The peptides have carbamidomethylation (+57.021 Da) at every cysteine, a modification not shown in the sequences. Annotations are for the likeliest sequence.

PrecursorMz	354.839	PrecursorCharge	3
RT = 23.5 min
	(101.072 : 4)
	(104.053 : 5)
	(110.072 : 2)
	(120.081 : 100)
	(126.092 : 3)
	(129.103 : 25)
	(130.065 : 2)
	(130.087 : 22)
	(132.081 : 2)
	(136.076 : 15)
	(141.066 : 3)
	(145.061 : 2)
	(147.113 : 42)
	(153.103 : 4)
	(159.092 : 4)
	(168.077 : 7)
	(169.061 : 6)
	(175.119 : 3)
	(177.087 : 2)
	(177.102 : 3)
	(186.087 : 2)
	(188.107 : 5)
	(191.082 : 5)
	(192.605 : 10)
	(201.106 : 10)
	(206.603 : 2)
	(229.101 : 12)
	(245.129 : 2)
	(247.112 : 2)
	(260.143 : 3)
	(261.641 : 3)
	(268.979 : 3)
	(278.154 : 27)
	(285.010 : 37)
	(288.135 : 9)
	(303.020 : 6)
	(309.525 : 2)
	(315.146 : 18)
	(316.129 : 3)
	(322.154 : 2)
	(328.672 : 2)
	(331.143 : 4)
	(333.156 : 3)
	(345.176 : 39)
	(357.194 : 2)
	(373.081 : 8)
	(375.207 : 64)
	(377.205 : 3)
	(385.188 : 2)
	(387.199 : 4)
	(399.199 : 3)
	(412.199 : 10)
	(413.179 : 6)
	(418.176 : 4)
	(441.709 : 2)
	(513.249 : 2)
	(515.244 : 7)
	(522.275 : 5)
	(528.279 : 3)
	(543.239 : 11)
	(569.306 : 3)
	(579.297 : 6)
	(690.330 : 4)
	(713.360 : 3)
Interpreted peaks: 147.113 is y1 +K, 399.199 is y3 +HD, 569.306 is y5 +GL, 328.672 is y6²⁺ +S, 713.360 is y7 +G, 129.103 is y1-H2O, 130.087 is y1-NH3, 441.709 is y8-NH3²⁺, 322.154 is a2, 110.072 is imm. H, 136.076 is imm. Y, 159.092 is imm. W
Likeliest peptide: YWGSGLHDK (confidence 0.98)
Mods: none | Theoretical neutral mass: 1061.4930 Da | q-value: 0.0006 | Source protein: Serine/threonine-protein kinase VRK1 (VRK1, Q99986) | Protein positions: 113-121 | Protein's organism: Homo sapiens | Order taken from the database: Y1-W2, G5-L6, H7-D8

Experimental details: Species: Homo sapiens. NB4 cells grown with 1 mM biotin and doxycycline for 24 h, RIPA lysis, neutravidin-agarose pulldown, LysC/trypsin digestion, C18 stage tips; Easy-nLC1200, 2 h C18 gradient, Q Exactive HF-X, DDA top20, label-free quantification. The sample: strain: NB4; material: cells; extract: neutravidin pulldown of biotinylated proteins; method: BioID, label-free DDA, Q Exactive HF-X. Proteins were proteolysed with trypsin. The fragments were produced by HCD.